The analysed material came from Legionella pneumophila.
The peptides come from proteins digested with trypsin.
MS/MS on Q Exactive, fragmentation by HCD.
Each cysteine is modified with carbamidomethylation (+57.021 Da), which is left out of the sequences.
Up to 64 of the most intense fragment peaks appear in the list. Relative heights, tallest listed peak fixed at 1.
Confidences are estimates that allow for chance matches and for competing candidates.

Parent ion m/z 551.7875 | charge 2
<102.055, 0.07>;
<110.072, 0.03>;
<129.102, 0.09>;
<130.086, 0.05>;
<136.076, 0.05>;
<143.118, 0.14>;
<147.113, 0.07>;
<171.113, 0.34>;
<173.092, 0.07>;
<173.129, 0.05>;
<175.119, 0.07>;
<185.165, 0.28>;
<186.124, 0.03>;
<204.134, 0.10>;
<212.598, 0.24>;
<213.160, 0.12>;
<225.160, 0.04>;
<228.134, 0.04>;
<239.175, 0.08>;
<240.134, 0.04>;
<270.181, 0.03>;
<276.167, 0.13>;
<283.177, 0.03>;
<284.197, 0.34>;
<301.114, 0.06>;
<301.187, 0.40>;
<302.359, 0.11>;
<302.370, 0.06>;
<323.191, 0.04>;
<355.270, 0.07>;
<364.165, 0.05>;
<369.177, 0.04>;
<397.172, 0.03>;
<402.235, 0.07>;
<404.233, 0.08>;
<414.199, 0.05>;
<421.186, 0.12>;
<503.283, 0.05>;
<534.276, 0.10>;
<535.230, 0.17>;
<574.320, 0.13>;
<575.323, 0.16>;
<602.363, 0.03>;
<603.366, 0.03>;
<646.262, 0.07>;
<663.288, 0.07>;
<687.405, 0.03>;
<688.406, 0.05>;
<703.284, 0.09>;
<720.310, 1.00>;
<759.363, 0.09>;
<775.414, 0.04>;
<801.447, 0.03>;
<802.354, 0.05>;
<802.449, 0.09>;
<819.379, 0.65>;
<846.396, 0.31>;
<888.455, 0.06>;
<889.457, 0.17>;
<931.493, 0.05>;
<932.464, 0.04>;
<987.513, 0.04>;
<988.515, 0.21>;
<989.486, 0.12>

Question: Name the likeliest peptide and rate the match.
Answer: LGIVGQNGCGK
Conf.: 99%

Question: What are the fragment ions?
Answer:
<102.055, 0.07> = ?;
<110.072, 0.03> = ?;
<129.102, 0.09> = y1-H2O;
<130.086, 0.05> = y1-NH3;
<136.076, 0.05> = ?;
<143.118, 0.14> = a2;
<147.113, 0.07> = y1;
<171.113, 0.34> = b2;
<173.092, 0.07> = ?;
<173.129, 0.05> = ?;
<175.119, 0.07> = ?;
<185.165, 0.28> = internal IV-CO;
<186.124, 0.03> = y2-H2O;
<204.134, 0.10> = y2;
<212.598, 0.24> = ?;
<213.160, 0.12> = internal IV;
<225.160, 0.04> = ?;
<228.134, 0.04> = ?;
<239.175, 0.08> = ?;
<240.134, 0.04> = ?;
<270.181, 0.03> = internal GIV;
<276.167, 0.13> = ?;
<283.177, 0.03> = ?;
<284.197, 0.34> = b3;
<301.114, 0.06> = ?;
<301.187, 0.40> = ?;
<302.359, 0.11> = ?;
<302.370, 0.06> = ?;
<323.191, 0.04> = ?;
<355.270, 0.07> = ?;
<364.165, 0.05> = y3;
<369.177, 0.04> = ?;
<397.172, 0.03> = ?;
<402.235, 0.07> = ?;
<404.233, 0.08> = ?;
<414.199, 0.05> = ?;
<421.186, 0.12> = y4;
<503.283, 0.05> = ?;
<534.276, 0.10> = ?;
<535.230, 0.17> = y5;
<574.320, 0.13> = ?;
<575.323, 0.16> = ?;
<602.363, 0.03> = ?;
<603.366, 0.03> = ?;
<646.262, 0.07> = y6-NH3;
<663.288, 0.07> = y6;
<687.405, 0.03> = ?;
<688.406, 0.05> = ?;
<703.284, 0.09> = y7-NH3;
<720.310, 1.00> = y7;
<759.363, 0.09> = ?;
<775.414, 0.04> = ?;
<801.447, 0.03> = ?;
<802.354, 0.05> = y8-NH3;
<802.449, 0.09> = ?;
<819.379, 0.65> = y8;
<846.396, 0.31> = ?;
<888.455, 0.06> = ?;
<889.457, 0.17> = ?;
<931.493, 0.05> = ?;
<932.464, 0.04> = y9;
<987.513, 0.04> = ?;
<988.515, 0.21> = ?;
<989.486, 0.12> = y10
Probable co-eluting peptide: IGENLATTPGK (2+), giving y3 301.187, y4 402.235, b4 414.199, y5 503.283, y6 574.320, y7 687.405, y8 801.447, y10 987.513